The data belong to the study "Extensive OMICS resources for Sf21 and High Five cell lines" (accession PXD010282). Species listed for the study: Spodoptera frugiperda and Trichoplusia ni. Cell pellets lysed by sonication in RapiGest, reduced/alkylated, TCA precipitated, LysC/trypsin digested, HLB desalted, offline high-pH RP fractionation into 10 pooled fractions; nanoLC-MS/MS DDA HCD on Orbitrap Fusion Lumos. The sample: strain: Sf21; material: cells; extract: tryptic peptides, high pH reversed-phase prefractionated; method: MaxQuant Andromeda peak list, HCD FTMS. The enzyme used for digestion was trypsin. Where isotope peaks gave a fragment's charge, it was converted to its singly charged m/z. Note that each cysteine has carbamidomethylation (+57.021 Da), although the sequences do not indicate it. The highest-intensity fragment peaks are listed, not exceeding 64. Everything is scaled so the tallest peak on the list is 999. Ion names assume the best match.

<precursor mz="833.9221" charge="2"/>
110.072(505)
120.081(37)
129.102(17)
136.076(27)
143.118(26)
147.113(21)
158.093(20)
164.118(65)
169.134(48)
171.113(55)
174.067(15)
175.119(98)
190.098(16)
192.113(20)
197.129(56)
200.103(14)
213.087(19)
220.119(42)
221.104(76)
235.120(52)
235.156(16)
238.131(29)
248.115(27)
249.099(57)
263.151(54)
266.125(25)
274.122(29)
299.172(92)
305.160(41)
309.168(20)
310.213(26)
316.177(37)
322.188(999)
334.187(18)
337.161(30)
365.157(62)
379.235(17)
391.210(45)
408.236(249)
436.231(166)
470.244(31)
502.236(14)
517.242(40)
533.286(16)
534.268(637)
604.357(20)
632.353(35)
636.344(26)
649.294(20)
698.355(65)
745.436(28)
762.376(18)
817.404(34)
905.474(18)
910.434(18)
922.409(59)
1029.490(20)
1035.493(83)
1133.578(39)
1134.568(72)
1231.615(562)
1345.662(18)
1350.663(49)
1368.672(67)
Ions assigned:
y(1)	175.119
y(2)	322.188
y(4)	534.268
y(5)	649.294
y(6)	762.376
y(7)	922.409
y(8)	1035.493
y(9)	1134.568
y(10)	1231.615
y(11)	1368.672
b(2)	171.113
b(3)	299.172
b(4)	436.231
b(5)	533.286
b(6)	632.353
b(7)	745.436
b(8)	905.474
b(10)	1133.578
b(12)	1345.662
y(1)-17	158.093
y(2)-17	305.160
y(4)-17	517.242
y(11)-18	1350.663
a(2)	143.118
a(4)	408.236
a(6)	604.357
internal PV-28	169.134
internal PV	197.129
internal AQ	200.103
internal DP	213.087
internal HP	235.120
internal QH-28	238.131
internal QH	266.125
internal LC	274.122
internal PVL	310.213
internal HPV	334.187
internal AQH	337.161
internal PVLC	470.244
internal LCID	502.236
internal PVLCID	698.355
immonium H	110.072
immonium F	120.081
Plausible peptides:
* VAQHPVLCIDPDFR (0.99)
PTMs: only the fixed ones
Formula: C74H115N21O21S
Calculated monoisotopic mass: 1665.8297 Da
Precursor error: -0.0 ppm
Matched intensity: 86%
Residues the ladder does not order: V1-A2, P11-D12